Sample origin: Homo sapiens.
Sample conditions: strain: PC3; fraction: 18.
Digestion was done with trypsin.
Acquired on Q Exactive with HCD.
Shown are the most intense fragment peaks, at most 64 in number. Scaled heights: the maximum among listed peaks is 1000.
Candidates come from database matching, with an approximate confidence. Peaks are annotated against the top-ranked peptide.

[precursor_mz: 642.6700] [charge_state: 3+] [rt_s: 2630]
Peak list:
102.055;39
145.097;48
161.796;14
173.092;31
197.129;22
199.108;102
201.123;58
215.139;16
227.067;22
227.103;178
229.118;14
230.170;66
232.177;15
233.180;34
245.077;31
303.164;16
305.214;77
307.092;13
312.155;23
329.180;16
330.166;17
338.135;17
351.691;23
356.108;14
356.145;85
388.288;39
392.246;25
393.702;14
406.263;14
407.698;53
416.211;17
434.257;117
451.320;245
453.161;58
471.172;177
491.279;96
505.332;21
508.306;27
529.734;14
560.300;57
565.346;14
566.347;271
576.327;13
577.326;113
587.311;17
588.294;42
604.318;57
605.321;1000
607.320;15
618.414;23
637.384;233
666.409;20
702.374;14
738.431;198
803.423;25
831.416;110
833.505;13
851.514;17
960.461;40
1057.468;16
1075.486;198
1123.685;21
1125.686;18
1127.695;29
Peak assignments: y(1) at 451.320, y(2) at 566.347, y(3) at 637.384, y(4) at 738.431, y(5) at 851.514, b(1) at 434.257, b(2) at 491.279, b(3) at 605.321, b(4) at 702.374, b(5) at 831.416, b(6) at 960.461, b(7) at 1075.486, y(5)-H2O at 833.505, b(3)-H2O at 587.311, b(3)-NH3 at 588.294, b(7)-H2O at 1057.468, a(1) at 406.263, a(3) at 577.326, a(5) at 803.423, internal TA-CO at 145.097, internal TA at 173.092, internal LT-H2O at 197.129, internal PE-CO at 199.108, internal DL-CO at 201.123, internal LT at 215.139, internal ED-H2O at 227.067, internal PE at 227.103, internal DL at 229.118, internal ED at 245.077, internal DLT-H2O at 312.155, internal DLT at 330.166, internal PEE-H2O at 338.135, internal PEE at 356.145, internal PEED at 471.172, imm. E at 102.055, whole tag at 305.214
Call: (tmtpro)-EGNPEEDLTADK(tmtpro) [0.99]
Modified residues: a TMTpro tag on the N-terminus and a TMTpro tag on K12 | Molecular formula: C69[13C]14H134N16[15N]4O31 | Calculated mass: 1924.9875 Da | Mass error: +0.3 ppm | Bond coverage: 11 of 11 | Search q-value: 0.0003 | Observed mass: 1924.988 Da | Order not fixed by the main ion series: none